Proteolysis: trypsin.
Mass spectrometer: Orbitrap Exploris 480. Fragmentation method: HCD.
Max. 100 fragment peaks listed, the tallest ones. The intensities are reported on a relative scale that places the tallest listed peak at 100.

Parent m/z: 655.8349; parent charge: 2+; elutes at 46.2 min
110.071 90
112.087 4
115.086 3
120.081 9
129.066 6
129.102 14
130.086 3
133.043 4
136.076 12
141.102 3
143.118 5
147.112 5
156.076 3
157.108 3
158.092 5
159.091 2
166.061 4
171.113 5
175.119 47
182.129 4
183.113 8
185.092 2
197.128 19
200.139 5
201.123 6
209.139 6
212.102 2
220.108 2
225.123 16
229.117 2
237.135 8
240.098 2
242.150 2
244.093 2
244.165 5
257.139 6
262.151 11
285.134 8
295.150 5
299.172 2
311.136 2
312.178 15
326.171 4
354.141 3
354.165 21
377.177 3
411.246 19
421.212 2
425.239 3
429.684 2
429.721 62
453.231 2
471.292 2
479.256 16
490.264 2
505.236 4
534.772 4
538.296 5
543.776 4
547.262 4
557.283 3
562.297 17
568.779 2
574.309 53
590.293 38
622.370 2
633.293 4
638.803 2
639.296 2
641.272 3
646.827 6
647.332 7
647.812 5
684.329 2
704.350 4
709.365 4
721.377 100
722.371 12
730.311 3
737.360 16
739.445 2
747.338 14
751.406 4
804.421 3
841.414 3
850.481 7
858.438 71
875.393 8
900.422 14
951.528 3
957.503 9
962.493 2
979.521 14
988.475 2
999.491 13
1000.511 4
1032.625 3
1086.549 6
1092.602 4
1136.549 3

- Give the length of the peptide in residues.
  Number of residues: 10.

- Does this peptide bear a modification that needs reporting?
  Yes, list cyclisation to pyroglutamate on the N-terminus.

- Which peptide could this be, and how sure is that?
  [Gln->pyro-Glu]-QIEVHFYVHR
Reliability: 99%

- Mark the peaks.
  110.071 = imm. H, 112.087 = imm. R-NH3, 120.081 = imm. F, 136.076 = imm. Y, 157.108 = y(1)-H2O, 158.092 = y(1)-NH3, 175.119 = y(1), 197.128 = a(2), 201.123 = int EV-CO, 209.139 = int VH-CO, 225.123 = b(2), 229.117 = int EV, 237.135 = int VH, 257.139 = int HF-CO, 285.134 = int HF, 295.150 = y(2)-NH3, 311.136 = int FY, 312.178 = y(2), 326.171 = a(3), 354.165 = b(3), 411.246 = y(3), 421.212 = y(6)-NH3++, 425.239 = a(4), 429.721 = y(6)++, 453.231 = b(4), 479.256 = y(7)++, 534.772 = y(8)-H2O++, 543.776 = y(8)++, 547.262 = int VHFY, 557.283 = y(4)-NH3, 562.297 = a(5), 568.779 = b(9)++, 574.309 = y(4), 590.293 = b(5), 646.827 = p-H2O++, 647.332 = p-H2O++ M+1, 704.350 = y(5)-NH3, 709.365 = a(6), 721.377 = y(5), 737.360 = b(6), 841.414 = y(6)-NH3, 858.438 = y(6), 900.422 = b(7), 957.503 = y(7), 999.491 = b(8), 1086.549 = y(8), 1136.549 = b(9)

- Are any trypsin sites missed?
  It has none.